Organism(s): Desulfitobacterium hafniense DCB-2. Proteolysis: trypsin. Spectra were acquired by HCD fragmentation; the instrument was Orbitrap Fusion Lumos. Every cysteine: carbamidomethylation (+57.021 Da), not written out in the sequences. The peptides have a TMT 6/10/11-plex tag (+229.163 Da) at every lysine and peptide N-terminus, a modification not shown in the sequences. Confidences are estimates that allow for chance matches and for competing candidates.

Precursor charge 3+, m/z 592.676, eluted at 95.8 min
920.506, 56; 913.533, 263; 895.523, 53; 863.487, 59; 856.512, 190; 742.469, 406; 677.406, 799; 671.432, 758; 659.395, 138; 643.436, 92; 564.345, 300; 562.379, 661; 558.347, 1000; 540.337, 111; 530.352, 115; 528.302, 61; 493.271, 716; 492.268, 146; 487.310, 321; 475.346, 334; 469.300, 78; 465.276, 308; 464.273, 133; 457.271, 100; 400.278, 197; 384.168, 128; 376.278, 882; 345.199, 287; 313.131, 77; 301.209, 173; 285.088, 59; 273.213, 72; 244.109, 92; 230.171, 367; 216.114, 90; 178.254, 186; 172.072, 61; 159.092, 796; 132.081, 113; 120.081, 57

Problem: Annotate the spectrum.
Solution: 376.278 y1 +K, 475.346 y2 +V, 562.379 y3 +S, 677.406 y4 +D, 863.487 y5 +W, 920.506 y6 +G, 301.209 b1 +A, 400.278 b2 +V, 487.310 b3 +S, 558.347 b4 +A, 671.432 b5 +L, 742.469 b6 +A, 856.512 b7 +N, 913.533 b8 +G, 659.395 y4-H2O, 469.300 b3-H2O, 540.337 b4-H2O, 895.523 b8-H2O, 273.213 a1, 530.352 a4, 643.436 a5, 172.072 internal NG, 216.114 internal GW-CO, 244.109 internal GW, 159.092 immonium W, 230.171 intact tag

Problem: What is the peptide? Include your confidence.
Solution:
- AVSALANGWDSVK [0.99]

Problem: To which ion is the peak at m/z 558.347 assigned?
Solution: The signal at m/z 558.347 is annotated b4: the first 4 residues (AVSA), charge 1+.

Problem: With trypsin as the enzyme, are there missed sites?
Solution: No missed sites.

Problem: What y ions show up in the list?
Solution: y1, y2, y3, y4, y5 and y6.

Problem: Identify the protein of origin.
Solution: tRNA modification GTPase MnmE (mnmE, Q24M98), residues 404 to 416.